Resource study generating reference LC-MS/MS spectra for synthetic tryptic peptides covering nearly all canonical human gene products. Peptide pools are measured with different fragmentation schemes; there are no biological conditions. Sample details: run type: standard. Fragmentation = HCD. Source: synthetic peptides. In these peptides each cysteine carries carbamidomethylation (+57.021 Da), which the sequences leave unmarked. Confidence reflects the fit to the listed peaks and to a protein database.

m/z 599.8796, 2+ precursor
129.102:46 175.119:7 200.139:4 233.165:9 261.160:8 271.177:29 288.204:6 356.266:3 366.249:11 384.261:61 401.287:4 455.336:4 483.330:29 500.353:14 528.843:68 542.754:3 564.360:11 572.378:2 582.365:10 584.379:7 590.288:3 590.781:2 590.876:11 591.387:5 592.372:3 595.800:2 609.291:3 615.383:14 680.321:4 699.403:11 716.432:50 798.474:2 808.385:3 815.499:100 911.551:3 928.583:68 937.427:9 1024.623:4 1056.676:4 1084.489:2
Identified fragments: 175.119 [y1] | 200.139 [internal AK] | 233.165 [b5-H2O++] | 271.177 [b3] | 288.204 [y2] | 356.266 [a4] | 366.249 [b4-H2O] | 384.261 [b4] | 401.287 [y3] | 455.336 [a5] | 483.330 [b5] | 500.353 [y4] | 528.843 [y9++] | 564.360 [y10++] | 584.379 [b6] | 590.876 [p-H2O++] | 615.383 [y5] | 699.403 [b7] | 716.432 [y6] | 798.474 [b8] | 815.499 [y7] | 911.551 [b9] | 928.583 [y8] | 1056.676 [y9]
Best match: AAKIVTDVLLR
Chance of being right: 0.99
Mods: none
Elemental formula: C54H99N15O15
Backbone bonds with an ion: 10 of 10